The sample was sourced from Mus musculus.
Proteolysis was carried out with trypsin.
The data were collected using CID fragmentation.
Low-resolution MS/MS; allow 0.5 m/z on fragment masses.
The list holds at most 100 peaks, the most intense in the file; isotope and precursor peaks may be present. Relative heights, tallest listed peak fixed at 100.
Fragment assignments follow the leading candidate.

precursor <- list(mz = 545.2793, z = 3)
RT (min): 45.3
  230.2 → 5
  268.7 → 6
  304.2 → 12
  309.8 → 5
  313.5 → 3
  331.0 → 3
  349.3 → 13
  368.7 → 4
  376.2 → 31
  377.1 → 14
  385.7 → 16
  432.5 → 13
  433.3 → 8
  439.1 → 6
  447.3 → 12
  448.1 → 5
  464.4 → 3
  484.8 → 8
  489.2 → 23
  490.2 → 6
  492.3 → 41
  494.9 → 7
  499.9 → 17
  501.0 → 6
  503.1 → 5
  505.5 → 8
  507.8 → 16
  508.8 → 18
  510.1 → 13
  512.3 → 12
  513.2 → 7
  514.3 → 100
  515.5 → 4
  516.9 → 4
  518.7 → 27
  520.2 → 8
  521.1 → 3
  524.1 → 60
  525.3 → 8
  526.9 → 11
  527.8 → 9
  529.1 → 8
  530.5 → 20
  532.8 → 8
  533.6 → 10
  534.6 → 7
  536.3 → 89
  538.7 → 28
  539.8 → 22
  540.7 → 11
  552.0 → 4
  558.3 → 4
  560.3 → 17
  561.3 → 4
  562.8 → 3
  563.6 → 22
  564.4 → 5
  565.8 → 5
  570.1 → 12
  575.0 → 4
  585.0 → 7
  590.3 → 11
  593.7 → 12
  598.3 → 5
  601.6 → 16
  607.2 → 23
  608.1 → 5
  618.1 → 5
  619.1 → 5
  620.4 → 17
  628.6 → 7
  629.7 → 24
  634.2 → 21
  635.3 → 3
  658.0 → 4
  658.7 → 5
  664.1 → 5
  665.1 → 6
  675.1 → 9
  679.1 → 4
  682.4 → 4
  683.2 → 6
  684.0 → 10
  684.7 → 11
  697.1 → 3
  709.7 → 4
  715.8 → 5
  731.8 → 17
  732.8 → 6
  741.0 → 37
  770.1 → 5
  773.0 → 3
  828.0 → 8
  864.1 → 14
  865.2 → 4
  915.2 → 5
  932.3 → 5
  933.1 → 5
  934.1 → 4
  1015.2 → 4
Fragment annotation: y3++ (304.2) | y1 (376.2) | y4++ (385.7) | b6++ (432.5) | b7++ or y7++ (514.3) | y2 (536.3) | y3-NH3 or b3-H2O (590.3) | y8++ (593.7) | y3 (607.2) | b9++ (629.7) | b6 (864.1) | b6 isotope (865.2)
Candidate: (tmt)-AFC(cam)AGQYAC(cam)K(tmt), probability 99%
Modified residues: a TMT 6/10/11-plex tag on the N-terminus, carbamidomethylation on C3, carbamidomethylation on C9 and a TMT 6/10/11-plex tag on K10 | Formula: C66[13C]8H114N16[15N]2O19S2 | Precursor error: +0.2 ppm | Bonds covered: 5 of 9 | From protein: KICSTOR complex protein ITFG2 (Itfg2, Q91WI7) | Observed mass: 1632.816 Da | Order not fixed by the main ion series: A1-F2, C3-Q6